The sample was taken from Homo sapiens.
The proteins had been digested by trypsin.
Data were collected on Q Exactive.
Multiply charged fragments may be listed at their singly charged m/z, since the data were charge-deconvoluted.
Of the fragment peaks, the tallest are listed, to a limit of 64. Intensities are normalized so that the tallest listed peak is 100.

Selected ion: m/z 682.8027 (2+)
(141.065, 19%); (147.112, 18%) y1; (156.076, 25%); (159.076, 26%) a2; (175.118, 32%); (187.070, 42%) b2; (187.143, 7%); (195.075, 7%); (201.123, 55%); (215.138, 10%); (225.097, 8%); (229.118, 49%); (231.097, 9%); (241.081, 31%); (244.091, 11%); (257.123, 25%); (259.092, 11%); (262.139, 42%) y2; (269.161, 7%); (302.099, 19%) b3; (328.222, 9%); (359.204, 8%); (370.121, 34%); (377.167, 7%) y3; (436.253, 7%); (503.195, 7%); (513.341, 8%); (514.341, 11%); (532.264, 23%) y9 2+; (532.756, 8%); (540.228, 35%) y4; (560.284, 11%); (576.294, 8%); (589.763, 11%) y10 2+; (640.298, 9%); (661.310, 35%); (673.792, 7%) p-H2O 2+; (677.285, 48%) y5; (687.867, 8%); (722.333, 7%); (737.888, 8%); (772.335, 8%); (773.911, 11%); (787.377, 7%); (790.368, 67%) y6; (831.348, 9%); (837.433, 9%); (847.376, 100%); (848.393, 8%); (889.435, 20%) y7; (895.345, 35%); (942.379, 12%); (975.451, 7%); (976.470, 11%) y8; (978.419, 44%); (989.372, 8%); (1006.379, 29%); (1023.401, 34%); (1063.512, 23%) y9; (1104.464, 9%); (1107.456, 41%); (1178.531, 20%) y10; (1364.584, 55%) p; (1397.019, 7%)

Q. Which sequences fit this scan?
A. GEDSSVIHYDDK
Conf.: near certain, 99%

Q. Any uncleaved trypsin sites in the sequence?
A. No missed sites.

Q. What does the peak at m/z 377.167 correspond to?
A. The ion observed at m/z 377.167 is y3. It represents the last 3 residues (DDK), charge 1+.